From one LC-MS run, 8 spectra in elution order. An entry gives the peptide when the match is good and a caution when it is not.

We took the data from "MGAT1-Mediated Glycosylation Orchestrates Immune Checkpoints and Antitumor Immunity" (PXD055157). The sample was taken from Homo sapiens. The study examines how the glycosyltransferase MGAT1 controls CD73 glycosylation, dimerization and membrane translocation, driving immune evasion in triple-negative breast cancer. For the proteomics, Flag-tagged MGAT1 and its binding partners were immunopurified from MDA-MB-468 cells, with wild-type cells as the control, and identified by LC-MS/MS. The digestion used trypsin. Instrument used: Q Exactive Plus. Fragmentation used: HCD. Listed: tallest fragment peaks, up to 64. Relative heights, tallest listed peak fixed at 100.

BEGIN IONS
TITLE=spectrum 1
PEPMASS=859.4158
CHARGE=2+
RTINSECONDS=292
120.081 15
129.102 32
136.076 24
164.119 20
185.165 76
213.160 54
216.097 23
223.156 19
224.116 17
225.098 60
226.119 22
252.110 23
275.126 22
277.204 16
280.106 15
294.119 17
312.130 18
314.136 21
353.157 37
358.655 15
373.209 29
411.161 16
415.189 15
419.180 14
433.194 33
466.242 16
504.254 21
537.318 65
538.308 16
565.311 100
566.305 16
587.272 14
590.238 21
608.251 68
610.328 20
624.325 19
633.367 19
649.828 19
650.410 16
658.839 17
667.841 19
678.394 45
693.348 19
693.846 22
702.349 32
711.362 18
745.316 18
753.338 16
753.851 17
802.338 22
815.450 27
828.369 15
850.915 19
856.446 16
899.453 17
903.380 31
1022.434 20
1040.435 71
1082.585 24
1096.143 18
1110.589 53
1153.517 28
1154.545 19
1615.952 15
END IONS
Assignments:
ion	m/z
y5	608.251
y6	745.316
y7	802.338
y8	903.380
y9	1040.435
y10	1153.517
y13^2+	753.338
b2	213.160
b5	565.311
b6	678.394
b7	815.450
b10	1110.589
b11^2+	624.325
b12^2+	667.841
b13^2+	711.362
y5-H2O	590.238
y9-H2O	1022.434
b12-H2O^2+	658.839
b13-H2O^2+	702.349
a2	185.165
a5	537.318
a10	1082.585
prec-NH3^2+	850.915
int(TN)	216.097
int(NH-CO)	224.116
int(HS)	225.098
int(NH)	252.110
int(HH)	275.126
int(HSS-H2O)	294.119
int(HSS)	312.130
int(TNH)	353.157
int(GHHS)	419.180
int(HTGH)	433.194
int(LTNH)	466.242
imm(F)	120.081
Candidate sequences:
* VLTNHIHTGHHSSMF [near certain, 99%]
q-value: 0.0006
Species: Homo sapiens

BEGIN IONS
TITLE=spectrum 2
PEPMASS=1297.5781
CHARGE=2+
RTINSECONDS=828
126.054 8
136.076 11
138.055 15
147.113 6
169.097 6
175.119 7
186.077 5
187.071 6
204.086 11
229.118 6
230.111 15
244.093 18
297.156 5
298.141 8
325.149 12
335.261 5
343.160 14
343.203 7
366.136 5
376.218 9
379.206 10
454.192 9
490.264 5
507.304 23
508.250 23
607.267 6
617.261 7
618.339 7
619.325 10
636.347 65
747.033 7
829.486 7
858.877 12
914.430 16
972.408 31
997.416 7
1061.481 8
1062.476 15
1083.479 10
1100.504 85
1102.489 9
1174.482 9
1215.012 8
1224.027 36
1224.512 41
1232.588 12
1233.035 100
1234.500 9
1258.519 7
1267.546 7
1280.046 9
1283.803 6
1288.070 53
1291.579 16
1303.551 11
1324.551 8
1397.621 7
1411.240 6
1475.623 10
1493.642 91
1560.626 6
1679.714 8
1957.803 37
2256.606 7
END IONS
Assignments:
ion	m/z
y1	147.113
y4	507.304
y5	636.347
y7	914.430
y9	1100.504
y14^2+	858.877
y17^2+	1061.481
b2	244.093
b3	343.160
b10	1291.579
b12	1493.642
b14	1679.714
b16	1957.803
b20^2+	1224.027
y5-H2O	618.339
y5-NH3	619.325
y9-NH3	1083.479
b3-H2O	325.149
b4-H2O	454.192
b5-H2O	617.261
b12-H2O	1475.623
b20-H2O^2+	1215.012
prec-H2O^2+	1288.070
int(GE)	187.071
int(VE)	229.118
imm(Y)	136.076
Candidate sequences:
* ENVEYIEREESDGEYDEFGRK isolated at M+1 [near certain, 99%]
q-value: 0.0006
Species: Homo sapiens

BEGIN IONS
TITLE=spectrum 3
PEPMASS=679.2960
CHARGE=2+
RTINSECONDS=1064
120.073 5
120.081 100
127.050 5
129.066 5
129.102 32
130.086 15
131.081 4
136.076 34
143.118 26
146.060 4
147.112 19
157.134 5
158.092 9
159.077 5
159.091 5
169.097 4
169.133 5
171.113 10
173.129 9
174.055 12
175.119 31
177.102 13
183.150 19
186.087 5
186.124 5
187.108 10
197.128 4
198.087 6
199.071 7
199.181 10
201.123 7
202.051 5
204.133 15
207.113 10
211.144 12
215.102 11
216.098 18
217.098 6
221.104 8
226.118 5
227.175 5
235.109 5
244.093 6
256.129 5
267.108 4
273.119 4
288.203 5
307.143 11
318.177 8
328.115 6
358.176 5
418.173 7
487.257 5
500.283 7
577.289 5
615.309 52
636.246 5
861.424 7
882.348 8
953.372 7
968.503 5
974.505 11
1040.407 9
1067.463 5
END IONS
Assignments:
ion	m/z
y1	147.112
y2	307.143
y6	882.348
y7	953.372
y8	1040.407
b2	171.113
b3	318.177
y1-H2O	129.102
y1-NH3	130.086
y3-NH3	418.173
y4-NH3	636.246
a2	143.118
int(SAN)	273.119
imm(F)	120.081
imm(W)	159.091
Candidate sequences:
* GLFSANDW[+31.9898]QC[+57.0215]K [very likely, 85%]
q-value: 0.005
Species: Homo sapiens

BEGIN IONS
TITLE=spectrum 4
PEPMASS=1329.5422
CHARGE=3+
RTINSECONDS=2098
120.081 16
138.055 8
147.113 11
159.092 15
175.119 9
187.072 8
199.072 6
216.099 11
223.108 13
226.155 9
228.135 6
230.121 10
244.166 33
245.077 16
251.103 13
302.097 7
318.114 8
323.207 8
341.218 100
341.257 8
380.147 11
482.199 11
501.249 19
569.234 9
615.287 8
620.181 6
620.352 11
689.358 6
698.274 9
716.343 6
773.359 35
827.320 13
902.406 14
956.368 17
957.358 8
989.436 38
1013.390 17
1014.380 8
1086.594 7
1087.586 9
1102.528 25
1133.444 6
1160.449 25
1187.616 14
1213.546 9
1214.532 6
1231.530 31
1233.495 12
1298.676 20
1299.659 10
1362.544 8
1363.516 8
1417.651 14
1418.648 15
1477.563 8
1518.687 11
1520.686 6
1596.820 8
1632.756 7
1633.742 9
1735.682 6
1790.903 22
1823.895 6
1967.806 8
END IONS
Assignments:
ion	m/z
y1	147.113
y2	244.166
y3	341.218
y4	501.249
y5	615.287
y6	716.343
y7	773.359
y8	902.406
y9	989.436
y10	1102.528
y12	1417.651
y13	1518.687
y14	1632.756
b2	187.072
b5	482.199
b6	569.234
b7	698.274
b8	827.320
b9	956.368
b10	1013.390
b11	1160.449
b13	1362.544
b14	1477.563
y2-H2O	226.155
y3-H2O	323.207
y11-H2O	1213.546
y11-NH3	1214.532
a3	216.099
int(LN)	228.135
int(DE)	245.077
int(DGE)	302.097
int(AMD)	318.114
imm(F)	120.081
imm(W)	159.092
y12 iso1	1418.648
Candidate sequences:
* GEGTHSEEEGFAMDEEDSDGELNTWELSEGTNC[+57.0215]PPK isolated at M+3 [likely, 80%]
* GEGTHSEEEGFAMDEEDSDGELN[+0.9840]TWELSEGTNC[+57.0215]PPK isolated at M+2 [long shot, 20%]
A deamidated peptide is hard to tell from a heavier isotope of the unmodified one.
Species: Homo sapiens

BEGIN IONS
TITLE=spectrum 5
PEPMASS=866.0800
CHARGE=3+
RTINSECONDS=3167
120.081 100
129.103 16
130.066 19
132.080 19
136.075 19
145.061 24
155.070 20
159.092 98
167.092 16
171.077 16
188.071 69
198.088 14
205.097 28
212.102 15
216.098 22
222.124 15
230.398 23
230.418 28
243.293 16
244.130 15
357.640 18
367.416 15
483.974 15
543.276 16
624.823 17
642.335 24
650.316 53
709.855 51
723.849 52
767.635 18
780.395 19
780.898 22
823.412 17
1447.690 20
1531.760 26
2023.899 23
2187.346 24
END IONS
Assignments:
ion	m/z
y1	205.097
b2	145.061
b3	216.098
b12^2+	650.316
b13^2+	723.849
b14^2+	780.395
b3-H2O	198.088
imm(F)	120.081
imm(W)	159.092
b14^2+ iso1	780.898
Candidate sequences:
* SGAFGHLFRPDNFIFGQSGAGNNW [very likely, 90%]
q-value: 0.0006
Species: Homo sapiens

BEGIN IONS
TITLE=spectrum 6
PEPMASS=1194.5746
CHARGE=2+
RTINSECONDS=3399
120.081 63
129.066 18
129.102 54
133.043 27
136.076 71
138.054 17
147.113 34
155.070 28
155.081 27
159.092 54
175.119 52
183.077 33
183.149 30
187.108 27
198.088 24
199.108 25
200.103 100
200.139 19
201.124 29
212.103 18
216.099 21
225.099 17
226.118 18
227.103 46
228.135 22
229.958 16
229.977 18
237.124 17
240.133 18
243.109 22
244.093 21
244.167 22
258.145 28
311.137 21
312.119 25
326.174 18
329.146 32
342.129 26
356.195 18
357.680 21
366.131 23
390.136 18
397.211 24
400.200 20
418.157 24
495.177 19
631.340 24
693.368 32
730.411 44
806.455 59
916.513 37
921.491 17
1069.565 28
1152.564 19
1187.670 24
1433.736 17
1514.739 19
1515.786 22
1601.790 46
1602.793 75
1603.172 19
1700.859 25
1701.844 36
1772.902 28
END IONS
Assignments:
ion	m/z
y1	175.119
y6	693.368
y7	806.455
y8	921.491
y13	1514.739
y14	1601.790
y15	1700.859
b2	200.103
b2-NH3	183.077
int(LGG)	228.135
int(AVS-H2O)	240.133
int(GGQ)	243.109
int(AVS)	258.145
int(LGGQ)	356.195
int(SSQD)	418.157
imm(F)	120.081
imm(Y)	136.076
y14 iso1	1602.793
Candidate sequences:
* AQSSQDAVSSMN[+0.9840]LFDLGGQYLR [likely, 75%]

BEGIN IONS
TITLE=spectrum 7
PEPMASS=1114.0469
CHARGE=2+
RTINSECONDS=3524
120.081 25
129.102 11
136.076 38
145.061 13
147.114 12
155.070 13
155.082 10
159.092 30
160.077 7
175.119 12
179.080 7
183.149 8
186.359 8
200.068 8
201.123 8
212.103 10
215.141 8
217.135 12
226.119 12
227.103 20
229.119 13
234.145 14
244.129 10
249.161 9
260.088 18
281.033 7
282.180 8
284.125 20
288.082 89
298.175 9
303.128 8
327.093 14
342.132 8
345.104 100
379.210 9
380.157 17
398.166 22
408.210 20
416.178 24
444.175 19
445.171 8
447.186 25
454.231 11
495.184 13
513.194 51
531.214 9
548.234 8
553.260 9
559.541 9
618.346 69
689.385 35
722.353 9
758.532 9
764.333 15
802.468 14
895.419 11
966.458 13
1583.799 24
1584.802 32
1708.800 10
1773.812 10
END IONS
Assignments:
ion	m/z
y1	147.114
y2	234.145
y4	408.210
y6	618.346
y7	689.385
y8	802.468
y15	1583.799
b2	288.082
b3	345.104
b4	444.175
y1-H2O	129.102
b3-H2O	327.093
b5-H2O	513.194
a1	145.061
a2	260.088
a4	416.178
int(PG)	155.082
int(SI)	201.123
int(GVS-H2O)	226.119
int(GVS)	244.129
int(LAP)	282.180
int(PGE)	284.125
int(SIP)	298.175
int(PGEY)	447.186
int(PGEYT)	548.234
imm(F)	120.081
imm(Y)	136.076
y15 iso1	1584.802
Candidate sequences:
* [+57.0215]-DDGVSIPGEYTSFLAPISSSK [likely, 65%]

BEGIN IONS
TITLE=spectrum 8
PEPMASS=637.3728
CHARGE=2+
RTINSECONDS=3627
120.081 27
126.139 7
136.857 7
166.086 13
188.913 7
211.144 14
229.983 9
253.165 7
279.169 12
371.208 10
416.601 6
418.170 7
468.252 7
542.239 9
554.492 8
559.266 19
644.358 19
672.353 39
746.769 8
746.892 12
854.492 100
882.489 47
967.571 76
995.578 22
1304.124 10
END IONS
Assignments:
ion	m/z
y1	166.086
y2	279.169
b4	559.266
b5	672.353
b7	882.489
b8	995.578
b2-NH3	253.165
b4-NH3	542.239
a5	644.358
a7	854.492
a8	967.571
imm(F)	120.081
Candidate sequences:
* LREC[+57.0215]LPLIIF [near certain, 99%]
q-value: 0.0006
Species: Homo sapiens